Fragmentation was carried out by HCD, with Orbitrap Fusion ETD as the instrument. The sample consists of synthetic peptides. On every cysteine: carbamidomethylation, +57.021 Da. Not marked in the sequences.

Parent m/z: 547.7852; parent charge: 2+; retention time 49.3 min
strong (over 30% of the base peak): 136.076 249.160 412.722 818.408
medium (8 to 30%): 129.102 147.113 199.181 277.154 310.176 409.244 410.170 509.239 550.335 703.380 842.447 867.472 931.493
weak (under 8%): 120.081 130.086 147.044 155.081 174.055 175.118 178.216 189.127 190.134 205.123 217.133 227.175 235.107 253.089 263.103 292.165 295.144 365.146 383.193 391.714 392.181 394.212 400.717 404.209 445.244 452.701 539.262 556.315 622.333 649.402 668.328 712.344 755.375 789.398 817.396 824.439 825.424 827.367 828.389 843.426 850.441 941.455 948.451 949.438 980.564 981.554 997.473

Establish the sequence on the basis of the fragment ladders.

The precursor appears at m/z 547.7852 with charge 2+; its neutral mass is 1093.556 Da.

y series, C-terminal end first, starting from the mass of water plus a proton (19.018):
y1 147.113: +128.095 = K
y2 310.176: +163.063 = Y
y3 409.244: +99.068 = V
y4 556.315: +147.071 = F
y5 703.380: +147.065 = F
y6 818.408: +115.028 = D
y7 931.493: +113.085 = L/I
From the last y ion to the intact peptide (MH+): 163.07 = Y

Series: b; read from: N-terminus; start: a proton (1.007):
b2 277.154: +276.147 = maybe L/I + Y; order not shown
b3 392.181: +115.027 = D
b ion 948.451: +556.270 = a gap that this step does not resolve
Whole peptide (MH+, less water) minus the last b ion: 128.10 = K

For the matched peptide, YLDFFVYK, the calculated mass is 1093.548 Da. Note that the steps do not separate L from I.

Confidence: highly likely
Matched peaks: 120.081 = Imm-F | 129.102 = y1-H2O | 130.086 = y1-NH3 | 136.076 = Imm-Y | 147.113 = y1 | 235.107 = int(DF-CO) | 249.160 = a2 | 263.103 = int(DF) | 277.154 = b2 | 292.165 = y2-H2O | 295.144 = int(FF) | 310.176 = y2 | 392.181 = b3 | 394.212 = int(FFV) | 409.244 = y3 | 410.170 = int(DFF) | 509.239 = int(DFFV) | 556.315 = y4 | 703.380 = y5 | 818.408 = y6 | 931.493 = y7 | 948.451 = b7